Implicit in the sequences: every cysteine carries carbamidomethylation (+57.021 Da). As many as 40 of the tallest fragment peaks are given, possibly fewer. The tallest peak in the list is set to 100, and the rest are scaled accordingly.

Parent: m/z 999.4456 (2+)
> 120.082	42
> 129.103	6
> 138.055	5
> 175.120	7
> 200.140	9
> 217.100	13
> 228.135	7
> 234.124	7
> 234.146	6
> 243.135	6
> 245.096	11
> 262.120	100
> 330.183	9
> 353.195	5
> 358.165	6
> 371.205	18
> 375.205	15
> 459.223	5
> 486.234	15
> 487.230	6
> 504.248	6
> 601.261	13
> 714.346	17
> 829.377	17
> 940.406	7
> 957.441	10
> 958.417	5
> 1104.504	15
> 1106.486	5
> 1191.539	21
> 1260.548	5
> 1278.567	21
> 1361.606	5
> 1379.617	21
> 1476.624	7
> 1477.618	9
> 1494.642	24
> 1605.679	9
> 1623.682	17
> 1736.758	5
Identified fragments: 234.146 is y2 +SK | 371.205 is y3 +H | 486.234 is y4 +D | 601.261 is y5 +D | 714.346 is y6 +L | 829.377 is y7 +D | 957.441 is y8 +Q | 1104.504 is y9 +F | 1191.539 is y10 +S | 1278.567 is y11 +S | 1379.617 is y12 +T | 1494.642 is y13 +D | 1623.682 is y14 +E | 1736.758 is y15 +I | 262.120 is b2 +FN | 375.205 is b3 +I | 504.248 is b4 +E | 129.103 is y1-H2O | 353.195 is y3-H2O | 940.406 is y8-NH3 | 1260.548 is y11-H2O | 1361.606 is y12-H2O | 1476.624 is y13-H2O | 1477.618 is y13-NH3 | 1605.679 is y14-H2O | 245.096 is b2-NH3 | 234.124 is a2 | 200.140 is internal-NI-CO | 228.135 is internal-NI | 243.135 is internal-IE | 358.165 is internal-IED | 120.082 is imm F
Top candidate: FNIEDTSSFQDLDDHSK
ID confidence: 0.99
Modified residues: none; Elemental formula: C85H124N22O34; Precursor error: +5.8 ppm; Bond coverage: 14 of 16; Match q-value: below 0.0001; Observed mass: 1996.877 Da; Order not fixed by the main ion series: F1-N2, S16-K17

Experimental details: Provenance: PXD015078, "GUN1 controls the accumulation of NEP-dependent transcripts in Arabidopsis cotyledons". Sample source (organism): Arabidopsis thaliana. Proteins were digested with trypsin. The mass spectrometer was Q Exactive.